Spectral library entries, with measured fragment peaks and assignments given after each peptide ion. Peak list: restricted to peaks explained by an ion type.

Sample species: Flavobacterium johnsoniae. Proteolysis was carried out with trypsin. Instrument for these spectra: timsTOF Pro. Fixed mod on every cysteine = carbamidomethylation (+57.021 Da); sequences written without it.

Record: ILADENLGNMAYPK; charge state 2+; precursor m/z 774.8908
* {227.173, 10%} <b2>
* {244.166, 31%} <y2>
* {407.229, 37%} <y3>
* {413.238, 23%} <b4>
* {429.197, 6%} <LADE internal>
* {478.268, 8%} <y4>
* {524.268, 8%} <b5-H2O>
* {542.282, 10%} <b5>
* {609.308, 15%} <y5>
* {617.772, 5%} <y11-NH3²⁺>
* {639.302, 11%} <b6-NH3>
* {656.324, 15%} <b6>
* {709.841, 9%} <y13-NH3²⁺>
* {723.344, 22%} <y6>
* {752.370, 9%} <b7-NH3>
* {780.372, 73%} <y7>
* {826.437, 6%} <b8>
* {893.458, 37%} <y8>
* {990.465, 7%} <y9-NH3>
* {1007.497, 55%} <y9>
* {1054.491, 7%} <b10-NH3>
* {1136.546, 9%} <y10>
* {1233.561, 7%} <y11-H2O>
* {1251.579, 39%} <y11>
* {1305.586, 12%} <y12-NH3>
* {1322.595, 100%} <y12>
* {1548.772, 81%} <prec>
Probability correct: 99%

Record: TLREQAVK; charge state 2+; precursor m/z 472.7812
* {246.182, 2%} <y2>
* {317.217, 1%} <y3>
* {341.681, 2%} <b6-NH3²⁺>
* {371.240, 2%} <b3>
* {463.774, 2%} <prec-H2O²⁺>
* {464.265, 3%} <prec-NH3²⁺>
* {482.271, 1%} <b4-H2O>
* {500.284, 5%} <b4>
* {574.321, 2%} <y5>
* {600.348, 6%} <a5>
* {610.333, 1%} <b5-H2O>
* {611.315, 1%} <b5-NH3>
* {628.343, 16%} <b5>
* {671.385, 22%} <a6>
* {682.351, 2%} <b6-NH3>
* {699.378, 45%} <b6>
* {713.394, 4%} <y6-NH3>
* {730.425, 3%} <y6>
* {770.454, 17%} <a7>
* {798.448, 24%} <b7>
* {843.505, 1%} <y7>
* {944.554, 100%} <prec>
Probability correct: 99%